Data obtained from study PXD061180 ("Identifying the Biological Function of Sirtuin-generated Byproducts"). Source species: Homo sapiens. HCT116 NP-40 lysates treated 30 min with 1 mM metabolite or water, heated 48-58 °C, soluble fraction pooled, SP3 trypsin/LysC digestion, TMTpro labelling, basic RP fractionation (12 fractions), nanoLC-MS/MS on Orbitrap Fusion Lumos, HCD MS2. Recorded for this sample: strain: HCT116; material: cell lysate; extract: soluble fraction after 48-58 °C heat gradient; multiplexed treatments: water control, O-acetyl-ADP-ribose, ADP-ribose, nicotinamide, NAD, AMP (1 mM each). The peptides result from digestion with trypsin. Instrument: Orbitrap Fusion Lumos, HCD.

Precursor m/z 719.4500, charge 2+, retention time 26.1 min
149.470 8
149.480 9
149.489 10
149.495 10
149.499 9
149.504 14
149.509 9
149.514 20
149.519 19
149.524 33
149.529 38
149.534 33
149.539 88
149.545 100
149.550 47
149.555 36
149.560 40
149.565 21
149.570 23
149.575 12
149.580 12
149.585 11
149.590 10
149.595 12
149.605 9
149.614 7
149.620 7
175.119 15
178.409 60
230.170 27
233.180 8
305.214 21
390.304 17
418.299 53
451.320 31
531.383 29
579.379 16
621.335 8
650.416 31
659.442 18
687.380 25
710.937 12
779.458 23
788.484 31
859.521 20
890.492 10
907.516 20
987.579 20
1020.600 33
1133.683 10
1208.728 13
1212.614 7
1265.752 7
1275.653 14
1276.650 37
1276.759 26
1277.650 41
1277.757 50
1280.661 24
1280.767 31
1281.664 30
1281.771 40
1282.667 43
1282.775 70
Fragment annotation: 451.320 (y1), 579.379 (y2), 650.416 (y3), 779.458 (y4), 907.516 (y5), 1020.600 (y6), 418.299 (b1), 531.383 (b2), 659.442 (b3), 788.484 (b4), 859.521 (b5), 987.579 (b6), 890.492 (y5-17), 390.304 (a1), 710.937 (parent-17^2+), 305.214 (intact tag)
Potential peptides:
1. (+304.21)-LLQEAQK(+304.21) 80%
2. (+304.21)-LIQEAQK(+304.21) 20%
The I/L forms fit the peaks equally well.